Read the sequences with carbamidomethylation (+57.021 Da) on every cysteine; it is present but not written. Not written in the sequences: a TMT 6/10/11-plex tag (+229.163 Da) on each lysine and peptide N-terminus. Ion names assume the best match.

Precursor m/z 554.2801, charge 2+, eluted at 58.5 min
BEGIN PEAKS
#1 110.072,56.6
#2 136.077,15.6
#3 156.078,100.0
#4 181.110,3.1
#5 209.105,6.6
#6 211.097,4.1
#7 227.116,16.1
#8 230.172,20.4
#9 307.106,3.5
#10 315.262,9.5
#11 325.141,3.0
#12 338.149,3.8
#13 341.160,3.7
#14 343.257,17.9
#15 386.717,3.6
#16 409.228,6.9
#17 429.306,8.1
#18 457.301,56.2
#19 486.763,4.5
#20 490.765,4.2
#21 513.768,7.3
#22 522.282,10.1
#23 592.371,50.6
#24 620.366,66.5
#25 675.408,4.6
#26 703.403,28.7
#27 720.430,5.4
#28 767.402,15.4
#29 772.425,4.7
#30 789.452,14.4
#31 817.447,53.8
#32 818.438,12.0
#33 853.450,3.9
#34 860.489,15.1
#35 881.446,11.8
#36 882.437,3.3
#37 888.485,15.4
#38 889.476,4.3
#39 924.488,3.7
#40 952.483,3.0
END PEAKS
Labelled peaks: y1 = 156.08 | y2 = 227.12 | y3 = 341.16 | b1 = 343.26 | b2 = 457.30 | b3 = 620.37 | b4 = 767.40 | b5 = 881.45 | b6 = 952.48 | y2-H2O = 209.11 | b4-CH4SO = 703.40 | b5-CH4SO = 817.45 | b6-CH4SO = 888.49 | a1 = 315.26 | a2 = 429.31 | a3 = 592.37 | a5 = 853.45 | a6 = 924.49 | precursor-CH4SO++ = 522.28 | imm(H) = 110.07 | imm(Y) = 136.08 | cleaved tag = 230.17
Leading candidate: LNYM(ox)NAH
Chance of being right: 99%
Modified residues: oxidation on M4
Chemical formula: C45[13C]4H75N12[15N]O14S
Specificity: one end was not made by the enzyme

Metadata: Origin (species): Desulfitobacterium hafniense DCB-2. Conditions of this sample: strain: DCB-2; material: cells; extract: OFF-Gel peptide fraction; fraction: 10. Digestion enzyme: trypsin. MS/MS on Orbitrap Fusion Lumos, fragmentation by HCD.